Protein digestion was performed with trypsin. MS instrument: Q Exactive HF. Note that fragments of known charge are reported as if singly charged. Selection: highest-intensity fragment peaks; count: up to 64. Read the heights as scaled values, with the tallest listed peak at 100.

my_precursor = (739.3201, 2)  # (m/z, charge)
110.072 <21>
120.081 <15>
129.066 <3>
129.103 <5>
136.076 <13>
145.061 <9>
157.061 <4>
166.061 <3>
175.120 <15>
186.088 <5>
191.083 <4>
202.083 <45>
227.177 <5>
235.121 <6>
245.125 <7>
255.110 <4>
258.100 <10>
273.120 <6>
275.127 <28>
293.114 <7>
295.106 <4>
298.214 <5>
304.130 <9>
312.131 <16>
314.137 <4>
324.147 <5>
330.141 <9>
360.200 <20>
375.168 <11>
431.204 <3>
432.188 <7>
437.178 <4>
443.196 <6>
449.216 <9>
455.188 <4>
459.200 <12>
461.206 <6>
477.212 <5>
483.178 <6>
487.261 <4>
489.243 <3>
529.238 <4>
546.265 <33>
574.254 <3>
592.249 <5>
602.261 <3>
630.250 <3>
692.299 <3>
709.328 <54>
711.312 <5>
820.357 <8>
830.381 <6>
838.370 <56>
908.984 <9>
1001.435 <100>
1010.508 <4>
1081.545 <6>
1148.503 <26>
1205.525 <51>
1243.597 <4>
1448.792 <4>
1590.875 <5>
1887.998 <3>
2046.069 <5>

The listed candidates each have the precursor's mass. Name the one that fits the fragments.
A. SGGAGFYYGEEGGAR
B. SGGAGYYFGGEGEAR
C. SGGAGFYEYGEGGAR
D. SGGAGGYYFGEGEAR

SGGAGFYEYGEGGAR, candidate C.

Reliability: near certain, 99%
Fragment matches: 120.081 (immonium F) | 129.066 (GA internal) | 136.076 (immonium Y) | 145.061 (b2) | 175.120 (y1) | 186.088 (GGA internal) | 202.083 (b3) | 245.125 (a4) | 255.110 (b4-H2O) | 273.120 (b4) | 293.114 (YE internal) | 312.131 (b5-H2O) | 330.141 (b5) | 360.200 (y4) | 449.216 (a6) | 459.200 (b6-H2O) | 477.212 (b6) | 489.243 (y5) | 529.238 (y6-NH3) | 546.265 (y6) | 692.299 (y7-NH3) | 709.328 (y7) | 820.357 (y8-H2O) | 838.370 (y8) | 1001.435 (y9) | 1148.503 (y10) | 1205.525 (y11)